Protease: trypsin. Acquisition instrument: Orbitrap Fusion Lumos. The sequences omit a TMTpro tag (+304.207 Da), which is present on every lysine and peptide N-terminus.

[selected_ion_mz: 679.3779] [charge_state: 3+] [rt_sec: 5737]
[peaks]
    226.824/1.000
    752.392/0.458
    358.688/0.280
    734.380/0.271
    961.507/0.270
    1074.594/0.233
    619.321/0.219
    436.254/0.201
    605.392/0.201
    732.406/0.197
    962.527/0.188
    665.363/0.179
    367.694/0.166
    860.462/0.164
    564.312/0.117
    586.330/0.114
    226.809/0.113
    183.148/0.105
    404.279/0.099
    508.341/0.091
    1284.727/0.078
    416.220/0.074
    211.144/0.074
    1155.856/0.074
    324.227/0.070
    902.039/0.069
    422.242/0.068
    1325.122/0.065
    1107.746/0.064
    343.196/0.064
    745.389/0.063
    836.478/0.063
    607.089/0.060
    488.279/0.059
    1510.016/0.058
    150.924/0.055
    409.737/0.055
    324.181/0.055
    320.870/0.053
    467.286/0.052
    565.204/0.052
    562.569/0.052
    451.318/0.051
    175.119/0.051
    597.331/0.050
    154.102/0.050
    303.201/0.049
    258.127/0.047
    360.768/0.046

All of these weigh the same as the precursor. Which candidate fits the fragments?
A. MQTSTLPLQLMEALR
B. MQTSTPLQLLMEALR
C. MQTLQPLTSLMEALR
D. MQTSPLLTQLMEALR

Chosen: D (MQTSPLLTQLMEALR).

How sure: confident
Peak annotations: b4 (752.392), b4-H2O (734.380), y8 (961.507), y9 (1074.594), y5 (619.321), b1 (436.254), y6 (732.406), b6 (962.527), b3 (665.363), y7 (860.462), b2 (564.312), int. PL-CO (183.148), y11 (1284.727), int. PL (211.144), int. PLL (324.227), int. LTQ (343.196), y4 (488.279), y1 (175.119)